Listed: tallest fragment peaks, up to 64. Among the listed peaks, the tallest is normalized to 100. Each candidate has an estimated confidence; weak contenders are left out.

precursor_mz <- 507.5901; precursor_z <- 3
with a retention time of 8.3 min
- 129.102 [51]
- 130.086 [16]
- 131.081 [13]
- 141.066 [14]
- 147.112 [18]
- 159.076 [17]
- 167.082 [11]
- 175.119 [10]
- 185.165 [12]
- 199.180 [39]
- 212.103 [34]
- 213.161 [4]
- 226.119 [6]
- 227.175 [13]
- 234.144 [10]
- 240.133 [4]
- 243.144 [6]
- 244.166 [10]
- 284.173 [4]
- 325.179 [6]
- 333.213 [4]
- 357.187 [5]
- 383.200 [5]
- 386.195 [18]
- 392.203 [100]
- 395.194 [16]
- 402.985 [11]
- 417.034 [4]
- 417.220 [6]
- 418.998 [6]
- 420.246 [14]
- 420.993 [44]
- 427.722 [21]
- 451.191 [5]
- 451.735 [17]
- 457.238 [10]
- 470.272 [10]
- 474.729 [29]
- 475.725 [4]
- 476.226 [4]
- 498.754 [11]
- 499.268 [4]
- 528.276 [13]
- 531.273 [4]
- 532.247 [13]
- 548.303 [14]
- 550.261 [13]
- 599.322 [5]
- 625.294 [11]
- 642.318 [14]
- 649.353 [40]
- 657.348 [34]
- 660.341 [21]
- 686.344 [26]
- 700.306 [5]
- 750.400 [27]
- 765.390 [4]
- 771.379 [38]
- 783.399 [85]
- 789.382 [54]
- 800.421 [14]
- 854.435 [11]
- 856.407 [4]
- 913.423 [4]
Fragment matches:
147.112	y1
333.213	y3
420.246	y4
548.303	y5
649.353	y6
325.179	y6 2+
750.400	y7
457.238	b4
528.276	b5
642.318	b6
129.102	y1-H2O
130.086	y1-NH3
531.273	y5-NH3
240.133	b2-NH3
625.294	b6-NH3
Possible identities:
* KQEAANETTQSSVK: 0.99
PTMs: none; Elemental formula: C61H105N19O26; Calculated mass: 1519.7478 Da; Error: +0.4 ppm; Intensity explained: 22%; Cleavages seen: 9 of 13; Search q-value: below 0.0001; Precursor neutral mass: 1519.748 Da; Order not fixed by the main ion series: K1-A4, S12-V13
Apparently also in the isolation window: ASAPSEHVSK (2+, m/z 506.76): b2 159.076, y2 234.144, y4 470.272, y6 686.344, y7 783.399, y8 854.435

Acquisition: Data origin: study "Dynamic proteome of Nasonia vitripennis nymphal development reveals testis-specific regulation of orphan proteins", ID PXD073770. Material from Nasonia vitripennis was analysed. enzyme=trypsin. The experiment used Q Exactive HF as its mass spectrometer.